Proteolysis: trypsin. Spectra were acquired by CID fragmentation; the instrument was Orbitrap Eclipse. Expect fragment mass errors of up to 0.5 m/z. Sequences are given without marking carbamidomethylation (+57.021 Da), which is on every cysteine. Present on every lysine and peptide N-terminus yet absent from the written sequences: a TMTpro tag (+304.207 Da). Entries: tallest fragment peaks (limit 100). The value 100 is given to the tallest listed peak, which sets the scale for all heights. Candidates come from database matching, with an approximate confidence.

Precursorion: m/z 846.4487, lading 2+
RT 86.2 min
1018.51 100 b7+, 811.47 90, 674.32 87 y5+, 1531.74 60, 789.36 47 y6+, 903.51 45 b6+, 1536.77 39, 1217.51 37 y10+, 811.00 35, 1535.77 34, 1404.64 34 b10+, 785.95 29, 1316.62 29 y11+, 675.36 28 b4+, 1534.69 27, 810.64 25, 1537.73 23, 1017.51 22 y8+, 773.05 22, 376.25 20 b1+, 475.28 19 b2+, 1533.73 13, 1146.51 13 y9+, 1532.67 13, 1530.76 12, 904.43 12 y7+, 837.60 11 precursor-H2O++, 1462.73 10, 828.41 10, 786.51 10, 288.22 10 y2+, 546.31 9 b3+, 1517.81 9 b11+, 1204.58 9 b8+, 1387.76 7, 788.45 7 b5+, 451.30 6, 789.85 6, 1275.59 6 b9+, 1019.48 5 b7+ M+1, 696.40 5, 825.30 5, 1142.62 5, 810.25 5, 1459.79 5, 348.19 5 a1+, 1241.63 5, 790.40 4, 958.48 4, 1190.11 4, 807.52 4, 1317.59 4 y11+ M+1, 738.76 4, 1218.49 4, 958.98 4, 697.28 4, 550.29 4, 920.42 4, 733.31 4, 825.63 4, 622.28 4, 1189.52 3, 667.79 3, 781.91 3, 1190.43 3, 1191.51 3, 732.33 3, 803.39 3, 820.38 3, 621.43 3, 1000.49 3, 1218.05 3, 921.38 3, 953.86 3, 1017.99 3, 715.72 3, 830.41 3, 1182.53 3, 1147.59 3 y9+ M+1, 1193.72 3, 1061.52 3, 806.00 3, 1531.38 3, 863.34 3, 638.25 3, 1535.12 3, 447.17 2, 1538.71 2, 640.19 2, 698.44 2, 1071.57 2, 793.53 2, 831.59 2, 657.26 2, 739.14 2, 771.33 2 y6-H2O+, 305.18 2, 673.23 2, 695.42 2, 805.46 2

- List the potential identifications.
  AVAELDDWAELR, 99%

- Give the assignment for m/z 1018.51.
  The annotation at m/z 1018.51 is b7+, which stands for the first 7 residues (AVAELDD), charge 1+.